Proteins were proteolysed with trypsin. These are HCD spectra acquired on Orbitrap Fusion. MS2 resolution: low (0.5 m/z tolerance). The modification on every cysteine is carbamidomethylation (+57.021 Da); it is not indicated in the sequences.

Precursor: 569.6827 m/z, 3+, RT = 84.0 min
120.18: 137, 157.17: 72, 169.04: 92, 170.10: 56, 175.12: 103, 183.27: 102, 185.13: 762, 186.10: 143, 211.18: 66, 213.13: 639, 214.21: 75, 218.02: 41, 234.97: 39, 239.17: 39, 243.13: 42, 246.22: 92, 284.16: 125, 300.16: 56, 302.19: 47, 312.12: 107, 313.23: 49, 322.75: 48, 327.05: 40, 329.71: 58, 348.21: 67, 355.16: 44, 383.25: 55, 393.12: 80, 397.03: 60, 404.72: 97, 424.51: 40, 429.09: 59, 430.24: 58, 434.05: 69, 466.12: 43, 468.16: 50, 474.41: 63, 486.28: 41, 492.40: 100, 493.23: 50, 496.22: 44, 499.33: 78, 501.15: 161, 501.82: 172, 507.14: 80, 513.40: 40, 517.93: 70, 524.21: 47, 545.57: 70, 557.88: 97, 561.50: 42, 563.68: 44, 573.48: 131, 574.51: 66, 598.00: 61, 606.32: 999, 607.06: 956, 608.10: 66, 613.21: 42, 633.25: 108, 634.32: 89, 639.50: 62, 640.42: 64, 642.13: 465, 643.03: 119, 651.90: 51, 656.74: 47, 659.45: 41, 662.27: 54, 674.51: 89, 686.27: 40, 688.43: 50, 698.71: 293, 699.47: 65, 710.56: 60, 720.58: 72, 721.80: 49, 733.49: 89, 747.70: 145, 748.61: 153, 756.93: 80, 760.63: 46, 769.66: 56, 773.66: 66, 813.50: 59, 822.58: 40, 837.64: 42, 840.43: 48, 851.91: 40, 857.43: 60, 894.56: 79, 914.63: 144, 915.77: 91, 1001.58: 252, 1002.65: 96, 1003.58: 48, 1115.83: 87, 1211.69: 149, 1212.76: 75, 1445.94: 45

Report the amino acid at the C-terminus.
It is arginine (R).

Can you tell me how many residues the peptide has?
It contains 16 residues.

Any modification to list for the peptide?
Nope.

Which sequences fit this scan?
- VLVLAPLSGHFATLLR	near certain, 99%

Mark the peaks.
606.32 = y(11)++; 185.13 = a(2); 213.13 = b(2); 642.13 = y(12)++; 698.71 = y(13)++; 1001.58 = y(9); 501.15 = y(9)++; 1211.69 = y(11); 747.70 = y(14)++; 914.63 = y(8); 120.18 = F immonium; 573.48 = y(5); 284.16 = a(3); 312.12 = b(3); 175.12 = y(1); 492.40 = y(9)-H2O++; 404.72 = y(11)+++; 557.88 = y(10)++; 1002.65 = y(9) iso1; 915.77 = y(8) iso1; 1212.76 = y(11) iso1; 720.58 = y(6); 574.51 = y(5) iso1; 857.43 = y(7); 710.56 = b(14)++; 383.25 = y(3)-H2O; 688.43 = b(7)-H2O; 840.43 = y(7)-NH3

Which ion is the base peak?
The m/z 606.32 peak is y(11)++, meaning the last 11 residues (PLSGHFATLLR), charge 2+.

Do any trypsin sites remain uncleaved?
The peptide contains none.

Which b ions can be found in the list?
b2, b3 and b14.